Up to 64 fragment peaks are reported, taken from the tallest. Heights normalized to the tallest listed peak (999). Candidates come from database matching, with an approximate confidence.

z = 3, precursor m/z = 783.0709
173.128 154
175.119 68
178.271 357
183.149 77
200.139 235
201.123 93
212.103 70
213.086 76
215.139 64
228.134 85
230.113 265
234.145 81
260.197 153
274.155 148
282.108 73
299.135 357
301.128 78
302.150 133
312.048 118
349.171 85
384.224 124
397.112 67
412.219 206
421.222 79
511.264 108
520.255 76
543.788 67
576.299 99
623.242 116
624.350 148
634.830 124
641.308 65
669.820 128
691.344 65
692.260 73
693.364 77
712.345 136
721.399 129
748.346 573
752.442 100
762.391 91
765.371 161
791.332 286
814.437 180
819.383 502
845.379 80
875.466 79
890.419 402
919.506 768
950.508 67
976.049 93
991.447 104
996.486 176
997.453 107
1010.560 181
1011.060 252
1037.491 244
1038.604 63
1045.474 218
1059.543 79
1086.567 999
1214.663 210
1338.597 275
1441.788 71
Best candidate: TQS(ph)LPIWNLKPNIANTGFPR - 0.99
Elemental formula: C104H164N29O31P
Calculated monoisotopic mass: 2346.1886 Da
Mass error: +1.0 ppm
Bond coverage: 11 of 19
Neutral mass: 2346.191 Da
Ion assignments: 175.119 y1, 691.344 y6, 762.391 y7, 875.466 y8, 1086.567 y10, 543.788 y10(2+), 1214.663 y11, 1441.788 y13, 721.399 y13(2+), 814.437 y14(2+), 919.506 y16(2+), 976.049 y17(2+), 1059.543 y18(2+), 230.113 b2, 397.112 b3, 1010.560 y18-H3PO4(2+), 212.103 b2-H2O, 213.086 b2-NH3, 299.135 b3-H3PO4, 412.219 b4-H3PO4, 302.150 int. GFP, 511.264 int. PIWN, 624.350 int. PIWNL, 752.442 int. PIWNLK, 1011.060 y18-H3PO4(2+) 13C

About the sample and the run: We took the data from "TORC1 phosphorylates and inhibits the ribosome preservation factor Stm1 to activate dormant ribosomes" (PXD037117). The study's record names Saccharomyces cerevisiae and Homo sapiens. Recorded for this sample: extract: phosphopeptides (Fe(III)-IMAC enrichment). MS instrument: Orbitrap Fusion Lumos.